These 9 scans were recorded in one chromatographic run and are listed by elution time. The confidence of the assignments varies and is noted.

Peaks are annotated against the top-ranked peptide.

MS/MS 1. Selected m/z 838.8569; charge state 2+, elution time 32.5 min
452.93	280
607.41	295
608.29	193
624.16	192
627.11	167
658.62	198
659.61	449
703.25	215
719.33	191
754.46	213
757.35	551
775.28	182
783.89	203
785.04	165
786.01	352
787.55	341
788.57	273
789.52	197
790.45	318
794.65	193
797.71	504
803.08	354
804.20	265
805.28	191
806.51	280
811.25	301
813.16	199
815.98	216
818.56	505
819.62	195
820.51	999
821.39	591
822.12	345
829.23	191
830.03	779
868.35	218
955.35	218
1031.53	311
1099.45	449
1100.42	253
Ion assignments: 703.25 b10-H2O, 754.46 y8, 811.25 y9, 829.23 p-H2O++, 868.35 y10, 955.35 y11, 1099.45 y13, 1100.42 y13 isotope
Leading candidate: SGGGGGGFGSSGGFGSSGSGR via the M+1 peak
Probability correct: 0.90

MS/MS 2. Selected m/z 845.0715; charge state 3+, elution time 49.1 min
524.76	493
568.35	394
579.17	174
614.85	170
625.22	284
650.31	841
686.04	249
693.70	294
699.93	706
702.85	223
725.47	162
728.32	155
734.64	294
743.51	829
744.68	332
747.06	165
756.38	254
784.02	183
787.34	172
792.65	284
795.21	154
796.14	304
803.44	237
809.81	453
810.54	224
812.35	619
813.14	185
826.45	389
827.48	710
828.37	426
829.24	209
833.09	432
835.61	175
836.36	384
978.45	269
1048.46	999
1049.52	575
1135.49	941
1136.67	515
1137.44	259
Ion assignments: 524.76 y11++, 568.35 y12++, 579.17 y6, 614.85 b13++, 650.31 b14++, 699.93 b15++, 702.85 y15++, 734.64 b16-H2O++, 743.51 b16++, 796.14 y17++, 836.36 y9, 978.45 b21++, 1048.46 y11, 1049.52 y11 isotope, 1135.49 y12, 1136.67 y12 isotope
Leading candidate: STLAGHGGYVN(+0.98)AVAVSPDGSLC(+57.02)ASGGK
Probability correct: 0.75

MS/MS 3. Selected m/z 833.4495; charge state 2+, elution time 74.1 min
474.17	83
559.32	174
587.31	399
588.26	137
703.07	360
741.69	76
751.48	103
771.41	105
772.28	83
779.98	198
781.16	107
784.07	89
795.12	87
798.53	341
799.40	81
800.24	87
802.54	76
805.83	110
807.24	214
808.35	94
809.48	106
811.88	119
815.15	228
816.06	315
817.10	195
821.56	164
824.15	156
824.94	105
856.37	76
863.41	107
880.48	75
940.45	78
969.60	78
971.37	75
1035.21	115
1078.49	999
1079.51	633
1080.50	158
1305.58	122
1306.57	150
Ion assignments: 474.17 b5, 559.32 a6, 587.31 b6, 588.26 b6 isotope, 703.07 y14++, 809.48 y7, 824.15 p-H2O++, 856.37 b9, 863.41 y8-NH3, 880.48 y8, 969.60 b10, 1078.49 y10, 1079.51 y10 isotope, 1305.58 y13
Leading candidate: IFVGGLPTALTDGEFK via the M+1 peak
Probability correct: 0.90

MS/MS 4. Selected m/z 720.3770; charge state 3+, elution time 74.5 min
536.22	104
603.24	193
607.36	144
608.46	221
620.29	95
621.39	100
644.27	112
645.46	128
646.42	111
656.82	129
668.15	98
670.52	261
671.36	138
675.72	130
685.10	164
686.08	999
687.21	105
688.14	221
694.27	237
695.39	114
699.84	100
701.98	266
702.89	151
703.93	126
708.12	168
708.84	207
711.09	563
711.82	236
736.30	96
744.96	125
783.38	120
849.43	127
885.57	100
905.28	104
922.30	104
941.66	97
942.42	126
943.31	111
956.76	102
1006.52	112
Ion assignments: 536.22 y5, 607.36 y6, 711.82 b13++, 736.30 y7, 744.96 y14++, 783.38 b7, 849.43 y8, 885.57 b16++, 1006.52 b19++
Leading candidate: SVQQQVLESNPVLEAFGNAK via the M+1 peak
Probability correct: 0.90

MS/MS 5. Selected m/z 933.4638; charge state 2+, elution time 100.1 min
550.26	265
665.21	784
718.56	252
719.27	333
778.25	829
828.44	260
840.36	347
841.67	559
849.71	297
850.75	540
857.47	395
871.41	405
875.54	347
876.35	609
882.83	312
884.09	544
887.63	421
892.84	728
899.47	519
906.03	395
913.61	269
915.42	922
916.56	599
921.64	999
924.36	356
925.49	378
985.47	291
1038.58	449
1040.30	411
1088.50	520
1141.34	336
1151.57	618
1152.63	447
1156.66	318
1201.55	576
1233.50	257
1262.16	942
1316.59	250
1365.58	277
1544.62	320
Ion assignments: 550.26 y4, 665.21 y5, 778.25 y6, 828.44 b8, 840.36 y14++, 924.36 p-H2O++, 925.49 y7, 1038.58 y8, 1088.50 b10, 1151.57 y9, 1152.63 y9 isotope, 1201.55 b11, 1233.50 y10-NH3, 1316.59 b12, 1365.58 y11, 1544.62 b14
Leading candidate: DAEGQDVLLFIDN(+0.98)IFR
Probability correct: 0.95

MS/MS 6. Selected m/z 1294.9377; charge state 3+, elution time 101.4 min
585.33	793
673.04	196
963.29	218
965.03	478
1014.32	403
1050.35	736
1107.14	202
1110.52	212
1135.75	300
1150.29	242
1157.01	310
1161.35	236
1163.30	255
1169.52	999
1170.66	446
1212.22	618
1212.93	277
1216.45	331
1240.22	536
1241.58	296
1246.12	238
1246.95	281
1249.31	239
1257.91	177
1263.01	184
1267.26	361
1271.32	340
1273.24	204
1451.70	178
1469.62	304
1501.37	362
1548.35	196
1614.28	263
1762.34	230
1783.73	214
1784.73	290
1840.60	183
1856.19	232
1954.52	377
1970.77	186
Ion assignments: 585.33 y15++ or y6-NH3, 965.03 y22++, 1014.32 y23++, 1050.35 y24++, 1157.01 b21++, 1163.30 y26++, 1169.52 y15, 1170.66 y15 isotope, 1263.01 y28++, 1469.62 b28++, 1783.73 b16, 1784.73 b16 isotope
Leading candidate: LDLDELDDSEVLEALLAVDDEEEAAPGAGGGGGGGAEAVR via the M+1 peak
Probability correct: 0.60

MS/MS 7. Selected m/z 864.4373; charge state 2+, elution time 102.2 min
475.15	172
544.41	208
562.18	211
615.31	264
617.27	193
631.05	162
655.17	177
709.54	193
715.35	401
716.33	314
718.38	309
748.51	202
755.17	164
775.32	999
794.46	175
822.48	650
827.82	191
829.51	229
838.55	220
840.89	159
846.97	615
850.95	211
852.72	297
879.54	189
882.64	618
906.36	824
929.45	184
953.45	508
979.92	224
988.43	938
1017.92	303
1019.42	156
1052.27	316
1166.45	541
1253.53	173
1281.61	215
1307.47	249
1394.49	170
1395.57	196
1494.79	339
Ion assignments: 475.15 y5, 562.18 b5 or y6, 718.38 y8, 775.32 y9, 822.48 b7, 906.36 y10, 953.45 b8, 1019.42 y11, 1166.45 b11 or y12, 1253.53 b12, 1281.61 y13, 1307.47 b13-NH3, 1395.57 b14, 1494.79 b15
Leading candidate: N(+0.98)FAIDFLMGGVSAAVSK
Probability correct: 0.50
Other candidates: N(+0.98)FALDFLMGGVSAAVSK 0.50
I/L variants: identical fragment masses.

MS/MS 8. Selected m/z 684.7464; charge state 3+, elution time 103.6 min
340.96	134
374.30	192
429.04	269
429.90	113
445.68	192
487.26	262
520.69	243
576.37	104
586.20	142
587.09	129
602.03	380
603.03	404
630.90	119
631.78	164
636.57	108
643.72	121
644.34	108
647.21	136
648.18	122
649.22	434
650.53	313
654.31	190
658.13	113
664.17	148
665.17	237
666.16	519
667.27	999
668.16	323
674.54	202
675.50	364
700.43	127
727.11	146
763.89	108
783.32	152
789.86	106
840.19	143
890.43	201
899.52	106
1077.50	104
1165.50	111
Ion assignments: 374.30 y3, 487.26 y4, 520.69 b14++, 654.31 b9, 664.17 y13++, 763.89 y16++, 783.32 b19++, 899.52 y8
Leading candidate: VAAAAAAGAAATAAITVVLLNLK via the M+1 peak
Probability correct: 0.75

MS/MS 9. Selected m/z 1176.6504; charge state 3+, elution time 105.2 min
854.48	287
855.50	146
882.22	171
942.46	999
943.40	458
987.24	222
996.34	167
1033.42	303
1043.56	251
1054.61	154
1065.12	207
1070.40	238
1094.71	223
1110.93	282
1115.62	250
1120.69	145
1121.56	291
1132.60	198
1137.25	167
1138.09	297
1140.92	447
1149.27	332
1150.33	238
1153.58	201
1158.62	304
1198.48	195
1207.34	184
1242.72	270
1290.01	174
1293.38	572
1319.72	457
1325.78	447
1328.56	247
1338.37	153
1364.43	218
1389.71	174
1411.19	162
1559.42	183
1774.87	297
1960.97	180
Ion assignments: 854.48 b8, 855.50 b8 isotope, 942.46 y10, 943.40 y10 isotope, 1043.56 y11, 1065.12 b22++, 1207.34 b26++, 1242.72 b27++, 1293.38 b28++, 1364.43 b14, 1774.87 b18, 1960.97 b20
Leading candidate: DAILC(+57.02)PAIPSAALALLLAGEPAAAAAATPPPAAPAPPK via the M+1 peak
Probability correct: 0.60

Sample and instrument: Digestion: trypsin. The data were collected using CID fragmentation. Low-resolution MS/MS; allow 0.5 m/z on fragment masses.